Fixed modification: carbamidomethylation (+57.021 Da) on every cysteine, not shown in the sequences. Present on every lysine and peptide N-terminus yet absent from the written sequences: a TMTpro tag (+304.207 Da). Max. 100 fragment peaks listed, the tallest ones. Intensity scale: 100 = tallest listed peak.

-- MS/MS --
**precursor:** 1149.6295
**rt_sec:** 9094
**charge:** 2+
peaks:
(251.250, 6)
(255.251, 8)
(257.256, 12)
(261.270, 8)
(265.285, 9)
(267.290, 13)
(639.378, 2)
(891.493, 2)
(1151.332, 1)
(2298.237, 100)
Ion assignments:
639.378  y3
891.493  b4
2298.237  parent
Peptide matches: {"YFYINAEQVVQGMK": "weak, 60%", "something else": "weak, 40%"}
Observed mass: 2297.244 Da

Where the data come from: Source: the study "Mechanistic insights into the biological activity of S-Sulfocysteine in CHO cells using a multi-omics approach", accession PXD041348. The material is from Cricetulus griseus. The sample: run type: fraction series; strain: CHO-K1 GS; material: cells; extract: tryptic peptides, high pH reversed-phase fraction; fraction: fraction 4. Protease for the digest: trypsin. MS instrument: timsTOF Pro.